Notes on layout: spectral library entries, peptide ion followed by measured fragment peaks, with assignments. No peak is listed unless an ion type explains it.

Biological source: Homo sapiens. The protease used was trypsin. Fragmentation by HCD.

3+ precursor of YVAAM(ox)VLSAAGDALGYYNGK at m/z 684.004
129.066 / 4.4 [internal AG];
129.103 / 7.0 [y1-H2O];
136.076 / 49.0 [Imm-Y];
147.113 / 4.1 [y1];
159.077 / 6.8 [internal SA];
186.124 / 4.2 [y2-H2O];
204.135 / 19.8 [y2];
219.081 / 4.9 [internal AM(ox)];
235.145 / 40.4 [a2];
244.093 / 24.0 [internal AGD];
263.139 / 16.2 [b2];
278.114 / 6.4 [internal YN];
290.117 / 9.4 [internal AAM(ox)];
301.151 / 19.0 [y3-NH3];
315.131 / 11.1 [internal AAGD];
318.179 / 25.8 [y3];
334.176 / 8.0 [b3];
360.195 / 4.0 [internal M(ox)VL];
384.154 / 9.7 [internal GYY];
389.186 / 9.1 [internal VAAM(ox)];
405.214 / 4.0 [b4];
464.215 / 12.7 [y4-NH3];
481.243 / 26.8 [y4];
488.255 / 5.8 [b5-CH4SO];
552.249 / 13.9 [b5];
587.321 / 9.9 [b6-CH4SO];
623.326 / 4.1 [a6];
644.306 / 20.2 [y5];
651.319 / 21.2 [b6];
701.327 / 100.0 [y6];
764.403 / 11.1 [b7];
814.411 / 20.0 [y7];
833.423 / 8.1 [b8-H2O];
885.445 / 6.4 [y8];
922.474 / 8.8 [b9];
1057.497 / 6.9 [y10]
Probability: 99%

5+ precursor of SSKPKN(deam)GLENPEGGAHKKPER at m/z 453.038
102.055 / 13.5 [Imm-E];
110.071 / 9.1 [Imm-H];
129.065 / 2.8 [internal GA];
147.076 / 7.3 [a2];
175.071 / 5.9 [b2];
175.118 / 11.8 [y1];
199.107 / 5.2 [internal PE-CO];
216.133 / 3.7 [internal SK];
226.154 / 4.2 [internal KP];
227.101 / 4.6 [internal PE];
266.160 / 2.7 [internal HK];
323.145 / 6.1 [internal GGAH];
327.186 / 3.4 [y9³⁺];
397.734 / 17.1 [y6²⁺];
401.214 / 22.3 [y3];
402.550 / 36.1 [y11³⁺];
407.229 / 3.7 [b8²⁺];
461.766 / 4.9 [y8²⁺];
462.738 / 3.3 [b9-H2O²⁺];
471.748 / 11.3 [b9²⁺];
490.274 / 100.0 [y9²⁺];
519.761 / 5.3 [b10-H2O²⁺];
520.257 / 14.0 [b10-NH3²⁺];
528.769 / 39.9 [b10²⁺];
545.790 / 40.2 [y10-H2O²⁺];
554.796 / 30.5 [y10²⁺];
603.323 / 13.4 [y11²⁺];
657.404 / 14.6 [y5];
813.447 / 2.5 [b8];
942.493 / 4.7 [b9]
Probability: 99%